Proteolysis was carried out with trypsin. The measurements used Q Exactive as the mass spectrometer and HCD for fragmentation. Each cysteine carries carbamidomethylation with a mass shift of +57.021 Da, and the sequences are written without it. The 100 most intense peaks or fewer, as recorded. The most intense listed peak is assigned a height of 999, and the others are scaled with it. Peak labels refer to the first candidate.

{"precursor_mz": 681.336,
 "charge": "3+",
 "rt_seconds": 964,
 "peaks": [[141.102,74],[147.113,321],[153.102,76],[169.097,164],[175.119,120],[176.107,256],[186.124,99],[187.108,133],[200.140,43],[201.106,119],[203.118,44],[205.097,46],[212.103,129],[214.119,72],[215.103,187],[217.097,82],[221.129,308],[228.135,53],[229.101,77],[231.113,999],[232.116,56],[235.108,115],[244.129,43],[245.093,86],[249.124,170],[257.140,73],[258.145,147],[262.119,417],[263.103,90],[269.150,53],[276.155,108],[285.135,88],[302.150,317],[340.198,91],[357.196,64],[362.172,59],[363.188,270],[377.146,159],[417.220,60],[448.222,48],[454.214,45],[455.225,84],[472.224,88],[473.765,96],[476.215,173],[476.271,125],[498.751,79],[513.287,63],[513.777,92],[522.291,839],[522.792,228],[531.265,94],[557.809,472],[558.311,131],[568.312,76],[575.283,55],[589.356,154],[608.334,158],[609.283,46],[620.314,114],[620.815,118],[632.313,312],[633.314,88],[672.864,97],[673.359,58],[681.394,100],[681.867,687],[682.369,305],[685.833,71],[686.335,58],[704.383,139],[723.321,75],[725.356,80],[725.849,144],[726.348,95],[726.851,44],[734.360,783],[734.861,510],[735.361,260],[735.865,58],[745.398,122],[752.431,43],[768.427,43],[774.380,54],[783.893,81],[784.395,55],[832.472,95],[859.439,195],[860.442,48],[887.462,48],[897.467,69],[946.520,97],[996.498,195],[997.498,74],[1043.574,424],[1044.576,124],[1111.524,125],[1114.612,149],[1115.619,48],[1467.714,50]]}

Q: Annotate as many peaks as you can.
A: 175.12 = y(1); 417.22 = y(3); 531.27 = y(4); 632.31 = y(5); 745.40 = y(6); 859.44 = y(7); 996.50 = y(8); 498.75 = y(8) 2+; 1111.52 = y(9); 620.31 = y(10) 2+; 685.83 = y(11) 2+; 1467.71 = y(12); 734.36 = y(12) 2+; 783.89 = y(13) 2+; 215.10 = b(2); 362.17 = b(3); 476.22 = b(4); 575.28 = b(5); 725.36 = y(12)-H2O 2+; 725.85 = y(12)-NH3 2+; 187.11 = a(2); 448.22 = a(4); 357.20 = internal PMK; 377.15 = internal DFN; 472.22 = internal PMKD; 609.28 = internal PMKDH; 723.32 = internal PMKDHN; 620.82 = y(10) 2+ isotope; 633.31 = y(5) isotope; 686.34 = y(11) 2+ isotope; 726.35 = y(12)-NH3 2+ isotope; 726.85 = y(12)-NH3 2+ 2nd isotope; 734.86 = y(12) 2+ isotope; 735.36 = y(12) 2+ 2nd isotope; 735.87 = y(12) 2+ 3rd isotope; 784.40 = y(13) 2+ isotope; 860.44 = y(7) isotope; 997.50 = y(8) isotope

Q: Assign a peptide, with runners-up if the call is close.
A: VDFNVPMKDHNITNNQR
Estimated probability: 0.99

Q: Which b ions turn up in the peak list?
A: b2, b3, b4 and b5.

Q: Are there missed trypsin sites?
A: Yes: after K8 (1 in all).

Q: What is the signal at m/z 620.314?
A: It is y(10) 2+ at m/z 620.314: the last 10 residues (KDHNITNNQR), charge 2+.